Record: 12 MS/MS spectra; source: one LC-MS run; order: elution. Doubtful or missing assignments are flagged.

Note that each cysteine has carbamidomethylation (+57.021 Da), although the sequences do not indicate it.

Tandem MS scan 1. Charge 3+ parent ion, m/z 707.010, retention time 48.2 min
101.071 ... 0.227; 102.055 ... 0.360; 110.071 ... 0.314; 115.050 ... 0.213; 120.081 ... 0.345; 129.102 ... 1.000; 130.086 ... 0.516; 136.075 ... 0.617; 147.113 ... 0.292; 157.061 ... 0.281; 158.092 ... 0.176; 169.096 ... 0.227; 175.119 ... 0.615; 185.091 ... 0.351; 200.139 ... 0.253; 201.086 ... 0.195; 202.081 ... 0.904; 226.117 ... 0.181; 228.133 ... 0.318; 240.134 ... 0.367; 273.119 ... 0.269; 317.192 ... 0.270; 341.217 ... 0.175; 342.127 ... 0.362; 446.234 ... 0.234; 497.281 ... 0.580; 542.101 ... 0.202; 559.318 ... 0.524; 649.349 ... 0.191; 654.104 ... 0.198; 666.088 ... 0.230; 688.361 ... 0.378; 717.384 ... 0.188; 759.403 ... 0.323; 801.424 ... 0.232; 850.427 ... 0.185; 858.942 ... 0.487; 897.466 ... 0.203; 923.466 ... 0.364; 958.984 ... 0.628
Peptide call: SNAEDTLRSKEQAELEAAR at M+1
Certainty: 85%
Other possibilities: none of these, 15%
Molecular formula: C85H144N28O35 | Monoisotopic mass: 2117.0349 Da | Backbone bonds with an ion: 10 of 18 | From protein: Plectin (PLEC, Q15149) | Residues whose order the peaks leave open: S1-N2, T6-Q12
Fragment ions: 175.119 y1 | 317.192 y3 | 446.234 y4 | 559.318 y5 | 688.361 y6 | 759.403 y7 | 801.424 y14(2+) | 858.942 y15(2+) | 923.466 y16(2+) | 958.984 y17(2+) | 202.081 b2 | 273.119 b3 | 158.092 y1-NH3 | 850.427 y15-NH3(2+) | 201.086 int. AE | 101.071 immonium Q | 102.055 immonium E

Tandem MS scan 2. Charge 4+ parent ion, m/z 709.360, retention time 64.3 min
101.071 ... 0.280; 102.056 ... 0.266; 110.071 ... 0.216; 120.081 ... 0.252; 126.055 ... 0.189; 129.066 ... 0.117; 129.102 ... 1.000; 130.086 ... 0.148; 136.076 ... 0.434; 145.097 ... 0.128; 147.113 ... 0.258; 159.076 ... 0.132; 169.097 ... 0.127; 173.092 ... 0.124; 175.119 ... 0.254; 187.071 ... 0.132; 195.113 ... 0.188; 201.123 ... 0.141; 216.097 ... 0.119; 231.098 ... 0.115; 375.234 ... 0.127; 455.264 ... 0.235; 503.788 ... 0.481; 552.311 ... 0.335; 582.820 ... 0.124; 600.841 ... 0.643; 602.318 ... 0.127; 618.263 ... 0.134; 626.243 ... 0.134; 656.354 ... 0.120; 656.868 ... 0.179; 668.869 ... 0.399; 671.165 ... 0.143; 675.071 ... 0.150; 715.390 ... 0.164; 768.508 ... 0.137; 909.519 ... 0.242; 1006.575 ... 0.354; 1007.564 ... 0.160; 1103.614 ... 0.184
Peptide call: SKGSLEITESQSADAEPPPPPKPDLSR at M+1
Certainty: 85%
Other possibilities: none of these, 15%
Molecular formula: C121H197N33O45 | Monoisotopic mass: 2832.4141 Da | Backbone bonds with an ion: 8 of 26 | From protein: Palmitoyltransferase ZDHHC5 (ZDHHC5, Q9C0B5) | Residues whose order the peaks leave open: S1-E6, T8-E16, P20-D24, L25-S26
Fragment ions: 175.119 y1 | 375.234 y3 | 909.519 y8 | 455.264 y8(2+) | 1006.575 y9 | 503.788 y9(2+) | 1103.614 y10 | 552.311 y10(2+) | 600.841 y11(2+) | 602.318 b6 | 715.390 b7 | 656.354 y12-H2O(2+) | 101.071 immonium Q | 102.056 immonium E

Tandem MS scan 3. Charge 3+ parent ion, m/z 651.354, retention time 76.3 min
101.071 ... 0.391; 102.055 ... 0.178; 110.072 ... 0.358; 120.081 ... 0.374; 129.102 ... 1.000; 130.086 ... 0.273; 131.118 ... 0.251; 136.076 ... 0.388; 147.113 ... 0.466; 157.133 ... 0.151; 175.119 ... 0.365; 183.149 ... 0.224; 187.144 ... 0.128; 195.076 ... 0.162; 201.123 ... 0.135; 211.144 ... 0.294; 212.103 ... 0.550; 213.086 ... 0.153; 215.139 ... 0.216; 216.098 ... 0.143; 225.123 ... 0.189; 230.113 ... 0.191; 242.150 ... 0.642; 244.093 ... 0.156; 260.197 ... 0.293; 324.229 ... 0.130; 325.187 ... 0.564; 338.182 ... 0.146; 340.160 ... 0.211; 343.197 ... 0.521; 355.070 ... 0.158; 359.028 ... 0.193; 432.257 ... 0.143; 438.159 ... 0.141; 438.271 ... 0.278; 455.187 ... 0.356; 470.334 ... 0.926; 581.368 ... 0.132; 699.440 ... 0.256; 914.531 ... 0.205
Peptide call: IQTLPNQN[Deamidated]QSQTQPLLK
Certainty: 30%
Other possibilities: IQTLPN[Deamidated]QNQSQTQPLLK, 25%; IQTLPNQNQ[Deamidated]SQTQPLLK, 20%; IQTLPNQ[Deamidated]NQSQTQPLLK, 20%
Localization is not certain.
From protein: Cell division cycle and apoptosis regulator protein 1 (CCAR1, Q8IX12)
Fragment ions, taking the likeliest candidate: 147.113 y1 | 260.197 y2 | 187.144 y3(2+) | 470.334 y4 | 699.440 y6 | 914.531 y8 | 242.150 b2 | 343.197 b3 | 129.102 y1-H2O | 130.086 y1-NH3 | 581.368 y5-NH3 | 225.123 b2-NH3 | 325.187 b3-H2O | 438.271 b4-H2O | 183.149 int. LP-CO | 211.144 int. LP | 212.103 int. PN | 215.139 int. TL | 216.098 int. QS | 230.113 int. QT | 244.093 int. QN[Deamidated] | 324.229 int. PLL | 340.160 int. PNQ | 455.187 int. PNQN[Deamidated] | 101.071 immonium Q

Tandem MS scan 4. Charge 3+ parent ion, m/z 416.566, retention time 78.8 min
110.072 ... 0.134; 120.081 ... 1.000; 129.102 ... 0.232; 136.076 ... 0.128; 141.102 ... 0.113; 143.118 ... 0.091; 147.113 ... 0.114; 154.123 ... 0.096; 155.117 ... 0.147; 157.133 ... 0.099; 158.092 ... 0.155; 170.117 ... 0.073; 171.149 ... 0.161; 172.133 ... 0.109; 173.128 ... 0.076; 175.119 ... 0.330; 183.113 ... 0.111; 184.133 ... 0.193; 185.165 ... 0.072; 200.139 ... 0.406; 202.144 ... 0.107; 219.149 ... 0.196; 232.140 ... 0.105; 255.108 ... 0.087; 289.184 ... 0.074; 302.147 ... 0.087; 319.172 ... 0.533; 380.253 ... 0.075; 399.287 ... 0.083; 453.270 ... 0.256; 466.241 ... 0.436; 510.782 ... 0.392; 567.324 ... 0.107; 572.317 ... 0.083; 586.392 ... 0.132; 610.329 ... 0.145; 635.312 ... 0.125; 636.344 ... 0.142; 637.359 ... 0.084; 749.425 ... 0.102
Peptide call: NIDRLGLFSGR
Certainty: 99%
Molecular formula: C54H90N18O16 | Monoisotopic mass: 1246.6782 Da | Backbone bonds with an ion: 9 of 10 | From protein: Integrator complex subunit 5 (INTS5, Q6P9B9) | Residues whose order the peaks leave open: G6-L7
Fragment ions: 175.119 y1 | 232.140 y2 | 319.172 y3 | 466.241 y4 | 636.344 y6 | 749.425 y7 | 453.270 y8(2+) | 510.782 y9(2+) | 567.324 y10(2+) | 158.092 y1-NH3 | 302.147 y3-NH3 | 200.139 a2 | 120.081 immonium F

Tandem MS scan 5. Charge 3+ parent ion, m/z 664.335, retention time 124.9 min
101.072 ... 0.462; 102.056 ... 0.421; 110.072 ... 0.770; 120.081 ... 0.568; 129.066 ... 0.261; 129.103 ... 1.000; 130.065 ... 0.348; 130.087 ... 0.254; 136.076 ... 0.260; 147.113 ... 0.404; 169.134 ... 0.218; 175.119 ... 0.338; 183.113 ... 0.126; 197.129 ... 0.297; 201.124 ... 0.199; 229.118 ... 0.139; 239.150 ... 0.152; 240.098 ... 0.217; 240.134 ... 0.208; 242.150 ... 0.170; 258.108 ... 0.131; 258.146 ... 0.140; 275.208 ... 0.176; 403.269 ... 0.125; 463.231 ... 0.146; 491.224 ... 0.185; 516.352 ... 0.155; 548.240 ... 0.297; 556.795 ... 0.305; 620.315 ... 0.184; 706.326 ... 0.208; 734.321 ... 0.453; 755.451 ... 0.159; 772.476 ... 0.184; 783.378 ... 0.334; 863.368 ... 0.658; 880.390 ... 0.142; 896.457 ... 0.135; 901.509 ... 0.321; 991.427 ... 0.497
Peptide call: [Gln->pyro-Glu]-QLEHGWEQVEQQIQKK
Certainty: 99%
Molecular formula: C88H135N25O28 | Monoisotopic mass: 1989.9908 Da | Backbone bonds with an ion: 10 of 15 | From protein: Nesprin-2 (SYNE2, Q8WXH0) | Residues whose order the peaks leave open: Q1-H4, G5-W6
Fragment ions: 147.113 y1 | 275.208 y2 | 403.269 y3 | 516.352 y4 | 772.476 y6 | 901.509 y7 | 491.224 b4 | 734.321 b6 | 863.368 b7 | 991.427 b8 | 129.103 y1-H2O | 130.087 y1-NH3 | 197.129 a2 | 463.231 a4 | 201.124 int. VE-CO | 229.118 int. VE | 240.098 int. EQ-H2O | 242.150 int. QI | 258.108 int. EQ | 101.072 immonium Q | 102.056 immonium E | 110.072 immonium H

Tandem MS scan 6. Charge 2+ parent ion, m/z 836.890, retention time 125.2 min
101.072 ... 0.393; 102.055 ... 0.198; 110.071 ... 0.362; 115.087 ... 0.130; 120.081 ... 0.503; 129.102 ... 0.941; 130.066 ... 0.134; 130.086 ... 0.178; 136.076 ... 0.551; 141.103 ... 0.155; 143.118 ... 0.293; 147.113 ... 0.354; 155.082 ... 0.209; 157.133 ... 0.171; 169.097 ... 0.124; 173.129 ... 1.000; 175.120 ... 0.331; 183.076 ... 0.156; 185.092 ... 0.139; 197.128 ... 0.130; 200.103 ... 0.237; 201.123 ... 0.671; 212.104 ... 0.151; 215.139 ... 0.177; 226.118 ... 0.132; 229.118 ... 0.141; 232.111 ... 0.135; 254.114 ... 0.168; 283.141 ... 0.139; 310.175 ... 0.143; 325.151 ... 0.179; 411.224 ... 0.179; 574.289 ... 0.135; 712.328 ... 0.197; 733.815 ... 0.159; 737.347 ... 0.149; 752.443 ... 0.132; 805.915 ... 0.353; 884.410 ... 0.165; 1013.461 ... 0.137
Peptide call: TVAQCVEFYYTYK at M+1
Certainty: 90%
Molecular formula: C78H110N16O23S | Monoisotopic mass: 1670.7650 Da | Backbone bonds with an ion: 8 of 12 | From protein: Mitotic deacetylase-associated SANT domain protein (MIDEAS, Q6PJG2) | Residues whose order the peaks leave open: T1-V2, A3-V6
Fragment ions: 147.113 y1 | 310.175 y2 | 411.224 y3 | 574.289 y4 | 737.347 y5 | 884.410 y6 | 1013.461 y7 | 201.123 b2 | 129.102 y1-H2O | 130.086 y1-NH3 | 173.129 a2 | 200.103 int. AQ | 229.118 int. VE | 101.072 immonium Q | 102.055 immonium E | 120.081 immonium F | 136.076 immonium Y

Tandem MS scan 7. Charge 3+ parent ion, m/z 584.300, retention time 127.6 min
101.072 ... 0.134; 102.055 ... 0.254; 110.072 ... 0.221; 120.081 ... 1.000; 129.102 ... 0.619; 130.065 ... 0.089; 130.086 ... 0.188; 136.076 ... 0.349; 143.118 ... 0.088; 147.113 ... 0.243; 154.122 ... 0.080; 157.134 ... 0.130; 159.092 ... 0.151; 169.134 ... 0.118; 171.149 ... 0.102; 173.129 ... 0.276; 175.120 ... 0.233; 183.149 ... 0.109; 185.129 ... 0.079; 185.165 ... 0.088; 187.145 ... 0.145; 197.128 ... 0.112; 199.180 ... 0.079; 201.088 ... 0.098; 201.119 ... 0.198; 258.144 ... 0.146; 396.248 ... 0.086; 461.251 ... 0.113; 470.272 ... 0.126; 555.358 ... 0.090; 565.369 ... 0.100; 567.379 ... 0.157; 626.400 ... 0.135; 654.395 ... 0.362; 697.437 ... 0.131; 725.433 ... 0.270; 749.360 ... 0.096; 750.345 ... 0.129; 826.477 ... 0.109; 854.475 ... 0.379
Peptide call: RLEALAAEFSSN[Deamidated]WQK
Certainty: 55%
Other possibilities: RLEALAAEFSSNWQK at M+1, 40%
A deamidated peptide is hard to tell from a heavier isotope of the unmodified one.
From protein: SUN domain-containing protein 2 (SUN2, Q9UH99)
Fragment ions, taking the likeliest candidate: 147.113 y1 | 461.251 y3 | 750.345 y6 | 470.272 b4 | 654.395 b6 | 725.433 b7 | 854.475 b8 | 129.102 y1-H2O | 130.086 y1-NH3 | 258.144 y2-NH3 | 626.400 a6 | 697.437 a7 | 826.477 a8 | 157.134 int. AL-CO | 185.129 int. AL | 201.088 int. EA | 101.072 immonium Q | 102.055 immonium E | 120.081 immonium F | 159.092 immonium W

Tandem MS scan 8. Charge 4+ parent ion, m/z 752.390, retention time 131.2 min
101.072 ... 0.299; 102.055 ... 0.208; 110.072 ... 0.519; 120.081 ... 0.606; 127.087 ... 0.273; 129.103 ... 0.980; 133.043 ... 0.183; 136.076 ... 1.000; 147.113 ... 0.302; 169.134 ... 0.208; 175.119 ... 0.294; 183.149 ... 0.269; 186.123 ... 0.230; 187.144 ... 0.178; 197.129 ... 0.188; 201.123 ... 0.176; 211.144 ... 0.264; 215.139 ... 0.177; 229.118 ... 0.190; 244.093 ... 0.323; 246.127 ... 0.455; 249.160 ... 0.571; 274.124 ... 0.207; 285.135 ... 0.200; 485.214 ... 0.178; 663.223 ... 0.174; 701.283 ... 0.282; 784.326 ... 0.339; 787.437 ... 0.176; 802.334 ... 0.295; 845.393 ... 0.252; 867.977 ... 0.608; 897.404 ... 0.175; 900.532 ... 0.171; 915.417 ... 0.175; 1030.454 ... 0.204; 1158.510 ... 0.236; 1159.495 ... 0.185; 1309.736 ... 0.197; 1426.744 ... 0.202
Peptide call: HFAESETLDQLPLTNPEHFGTPVIGKK at M+1
Certainty: 90%
Molecular formula: C136H209N35O42 | Monoisotopic mass: 3004.5294 Da | Backbone bonds with an ion: 10 of 26 | From protein: AT-rich interactive domain-containing protein 4B (ARID4B, Q4LE39) | Residues whose order the peaks leave open: H1-F2, A3-E4, S5-E6, P12-N15, P16-K26
Fragment ions: 147.113 y1 | 1309.736 y12 | 867.977 y16(2+) | 285.135 b2 | 485.214 b4 | 701.283 b6 | 802.334 b7 | 915.417 b8 | 1030.454 b9 | 1158.510 b10 | 129.103 y1-H2O | 784.326 b7-H2O | 897.404 b8-H2O | 101.072 immonium Q | 102.055 immonium E | 110.072 immonium H | 120.081 immonium F

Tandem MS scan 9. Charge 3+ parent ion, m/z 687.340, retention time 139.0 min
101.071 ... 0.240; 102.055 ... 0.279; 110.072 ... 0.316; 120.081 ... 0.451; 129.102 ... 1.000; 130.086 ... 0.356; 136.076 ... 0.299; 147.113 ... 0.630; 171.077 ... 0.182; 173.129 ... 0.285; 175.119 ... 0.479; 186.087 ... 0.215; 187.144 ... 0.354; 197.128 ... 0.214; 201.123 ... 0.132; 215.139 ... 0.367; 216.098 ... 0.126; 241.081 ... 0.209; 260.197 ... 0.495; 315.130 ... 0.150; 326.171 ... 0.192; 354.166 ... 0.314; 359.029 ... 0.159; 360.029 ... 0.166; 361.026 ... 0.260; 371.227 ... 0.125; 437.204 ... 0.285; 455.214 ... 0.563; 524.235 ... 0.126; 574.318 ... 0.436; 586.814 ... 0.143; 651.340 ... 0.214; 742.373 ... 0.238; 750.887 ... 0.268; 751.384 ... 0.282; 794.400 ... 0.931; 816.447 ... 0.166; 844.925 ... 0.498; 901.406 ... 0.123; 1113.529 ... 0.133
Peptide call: Q[Deamidated]ELTSQAERAEELGQELK
Certainty: 85%
Other possibilities: QELTSQAERAEELGQELK at M+1, 10%
A deamidated peptide is hard to tell from a heavier isotope of the unmodified one.
Molecular formula: C85H142N24O35 | Monoisotopic mass: 2059.0069 Da | Backbone bonds with an ion: 9 of 17 | From protein: Nuclear mitotic apparatus protein 1 (NUMA1, Q14980) | Residues whose order the peaks leave open: Q1-L3, Q6-A7, R9-E11, E12-L13, G14-E16
Fragment ions, taking the likeliest candidate: 147.113 y1 | 260.197 y2 | 574.318 y5 | 816.447 y7 | 586.814 y10(2+) | 651.340 y11(2+) | 750.887 y13(2+) | 794.400 y14(2+) | 844.925 y15(2+) | 129.102 y1-H2O | 130.086 y1-NH3 | 371.227 y3-H2O | 742.373 y13-NH3(2+) | 241.081 b2-H2O | 354.166 b3-H2O | 455.214 b4-H2O | 102.055 a1 | 186.087 int. GQ | 187.144 int. LT-CO | 197.128 int. LT-H2O | 215.139 int. LT | 216.098 int. SQ | 315.130 int. GQE | 101.071 immonium Q | 751.384 y13(2+) iso1

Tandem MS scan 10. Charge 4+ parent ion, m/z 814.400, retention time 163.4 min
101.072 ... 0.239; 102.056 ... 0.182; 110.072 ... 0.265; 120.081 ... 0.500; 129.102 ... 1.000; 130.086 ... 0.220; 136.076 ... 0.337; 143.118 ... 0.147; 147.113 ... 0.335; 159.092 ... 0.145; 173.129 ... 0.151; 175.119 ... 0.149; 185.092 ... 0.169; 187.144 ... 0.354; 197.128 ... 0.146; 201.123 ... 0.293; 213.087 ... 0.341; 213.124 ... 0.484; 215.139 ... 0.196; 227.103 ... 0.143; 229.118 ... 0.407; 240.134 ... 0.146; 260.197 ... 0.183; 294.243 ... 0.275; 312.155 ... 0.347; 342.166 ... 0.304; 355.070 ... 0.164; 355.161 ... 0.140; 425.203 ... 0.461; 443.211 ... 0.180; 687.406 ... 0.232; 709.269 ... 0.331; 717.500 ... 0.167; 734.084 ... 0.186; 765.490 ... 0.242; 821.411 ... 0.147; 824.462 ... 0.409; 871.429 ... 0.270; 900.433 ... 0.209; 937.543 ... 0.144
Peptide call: [Acetyl]-AVETLSPDWEFDRVDDGSQKIHAEVQLK
Certainty: 90%
Molecular formula: C143H220N38O49 | Monoisotopic mass: 3253.5891 Da | Backbone bonds with an ion: 10 of 27 | From protein: WASH complex subunit 4 (WASHC4, Q2M389) | Residues whose order the peaks leave open: A1-V2, P7-K20, A23-Q26
Fragment ions: 147.113 y1 | 260.197 y2 | 687.406 y6 | 824.462 y7 | 937.543 y8 | 871.429 y22(3+) | 900.433 y23(3+) | 213.124 b2 | 342.166 b3 | 443.211 b4 | 129.102 y1-H2O | 130.086 y1-NH3 | 425.203 b4-H2O | 173.129 int. LS-CO | 185.092 int. SP | 187.144 int. TL-CO | 197.128 int. TL-H2O | 201.123 int. LS | 213.087 int. PD | 215.139 int. TL | 229.118 int. VE | 101.072 immonium Q | 102.056 immonium E | 110.072 immonium H | 120.081 immonium F | 159.092 immonium W

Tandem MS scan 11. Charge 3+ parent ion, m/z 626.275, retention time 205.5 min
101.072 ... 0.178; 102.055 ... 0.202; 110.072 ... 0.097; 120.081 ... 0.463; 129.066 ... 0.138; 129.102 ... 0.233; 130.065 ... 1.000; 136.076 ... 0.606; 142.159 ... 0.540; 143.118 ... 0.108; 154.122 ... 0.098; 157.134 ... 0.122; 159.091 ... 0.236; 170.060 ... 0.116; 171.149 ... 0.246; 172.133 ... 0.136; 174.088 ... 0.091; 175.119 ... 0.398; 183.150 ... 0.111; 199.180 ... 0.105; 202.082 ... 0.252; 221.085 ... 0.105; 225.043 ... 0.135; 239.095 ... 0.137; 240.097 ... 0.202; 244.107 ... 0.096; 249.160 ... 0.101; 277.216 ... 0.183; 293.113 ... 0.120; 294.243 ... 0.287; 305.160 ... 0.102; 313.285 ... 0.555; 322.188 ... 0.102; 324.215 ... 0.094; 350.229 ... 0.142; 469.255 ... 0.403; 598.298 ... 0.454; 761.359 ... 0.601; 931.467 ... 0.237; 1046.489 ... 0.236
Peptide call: NSEGWEQN[Deamidated]GLYEFFR
Certainty: 98%
Molecular formula: C85H113N21O28 | Monoisotopic mass: 1875.8064 Da | Backbone bonds with an ion: 8 of 14 | From protein: Calcium homeostasis endoplasmic reticulum protein (CHERP, Q8IWX8) | Residues whose order the peaks leave open: N1-S2, E3-Q7, G9-L10
Fragment ions: 175.119 y1 | 322.188 y2 | 469.255 y3 | 598.298 y4 | 761.359 y5 | 931.467 y7 | 1046.489 y8 | 202.082 b2 | 305.160 y2-NH3 | 174.088 a2 | 244.107 int. GW | 293.113 int. YE | 101.072 immonium Q | 102.055 immonium E | 120.081 immonium F | 136.076 immonium Y | 159.091 immonium W

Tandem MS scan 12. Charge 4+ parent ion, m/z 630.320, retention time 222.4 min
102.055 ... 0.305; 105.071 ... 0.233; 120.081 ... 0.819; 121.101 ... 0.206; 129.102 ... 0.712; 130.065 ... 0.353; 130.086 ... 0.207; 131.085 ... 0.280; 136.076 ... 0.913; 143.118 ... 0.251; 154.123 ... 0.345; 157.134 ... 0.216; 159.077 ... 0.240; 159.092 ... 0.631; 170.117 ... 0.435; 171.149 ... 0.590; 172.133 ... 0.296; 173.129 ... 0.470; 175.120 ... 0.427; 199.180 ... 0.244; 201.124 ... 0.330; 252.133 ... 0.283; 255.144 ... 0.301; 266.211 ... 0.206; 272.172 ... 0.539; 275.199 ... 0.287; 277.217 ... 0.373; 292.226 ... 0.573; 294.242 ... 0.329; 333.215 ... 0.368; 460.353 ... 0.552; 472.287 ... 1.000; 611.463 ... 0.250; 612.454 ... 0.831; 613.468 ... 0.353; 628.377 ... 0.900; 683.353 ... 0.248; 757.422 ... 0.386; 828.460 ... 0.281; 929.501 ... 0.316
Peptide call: ASPATVQWLLDNYETAEGVSLPR at M+1
Certainty: 75%
Other possibilities: ASPATVQWLLDN[Deamidated]YETAEGVSLPR, 5%; ASPATVQ[Deamidated]WLLDNYETAEGVSLPR, 5%
From protein: MHC class II regulatory factor RFX1 (RFX1, P22670)
Fragment ions, taking the likeliest candidate: 175.120 y1 | 272.172 y2 | 472.287 y4 | 628.377 y6 | 757.422 y7 | 828.460 y8 | 929.501 y9 | 159.077 b2 | 255.144 y2-NH3 | 683.353 int. PATVQW | 102.055 immonium E | 136.076 immonium Y | 159.092 immonium W

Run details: The sample analysed here came from Homo sapiens. Sample conditions: material: peripheral blood mononuclear cells; treatment: untreated control; extract: nuclear proteins; method: Q Exactive LC-MS/MS. Proteins were digested with trypsin. Peptide fragmentation: HCD.